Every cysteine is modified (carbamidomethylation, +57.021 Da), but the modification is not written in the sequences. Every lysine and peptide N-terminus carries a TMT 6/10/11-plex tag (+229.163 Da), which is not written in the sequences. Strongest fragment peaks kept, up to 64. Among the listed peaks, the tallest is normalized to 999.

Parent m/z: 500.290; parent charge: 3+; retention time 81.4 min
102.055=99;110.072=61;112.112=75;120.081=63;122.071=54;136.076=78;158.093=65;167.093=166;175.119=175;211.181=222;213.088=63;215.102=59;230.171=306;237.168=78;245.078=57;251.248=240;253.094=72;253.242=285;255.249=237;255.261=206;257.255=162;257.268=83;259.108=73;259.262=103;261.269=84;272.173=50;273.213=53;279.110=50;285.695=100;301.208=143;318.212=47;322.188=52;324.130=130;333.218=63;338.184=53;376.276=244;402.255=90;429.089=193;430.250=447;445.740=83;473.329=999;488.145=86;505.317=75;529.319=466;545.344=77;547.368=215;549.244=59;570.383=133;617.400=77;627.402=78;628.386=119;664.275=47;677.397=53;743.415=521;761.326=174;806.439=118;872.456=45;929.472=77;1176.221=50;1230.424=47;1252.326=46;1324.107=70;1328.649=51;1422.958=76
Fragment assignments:
376.28 → y1
473.33 → y2
237.17 → y2 2+
570.38 → y3
285.70 → y3 2+
627.40 → y4
301.21 → b1
430.25 → b2
529.32 → b3
628.39 → b4
743.42 → b5
872.46 → b6
929.47 → b7
273.21 → a1
402.26 → a2
215.10 → internal VD
245.08 → internal DE
102.06 → E immonium
230.17 → intact tag
Candidates, best first:
  AEVVDEGPPK 0.99
Modifications: only the fixed ones
Chemical formula: C61[13C]8H113N13[15N]2O21
Monoisotopic mass: 1497.8445 Da
Matched intensity: 47%
Backbone bonds with an ion: 9 of 9
Taxon: Cyprinodon variegatus
Observed mass: 1497.848 Da
Stretches of unproven order: none

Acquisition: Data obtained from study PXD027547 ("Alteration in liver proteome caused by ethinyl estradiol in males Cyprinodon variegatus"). The sample was sourced from Cyprinodon variegatus. Sample conditions: run type: fraction series; material: liver; sex: male; TMT mix: 5 ethinyl estradiol 100 ng/L pools and 5 solvent control (DMSO) pools; time: 7 days exposure. The digestion used trypsin. Measurements were performed with LTQ Orbitrap Elite as the instrument.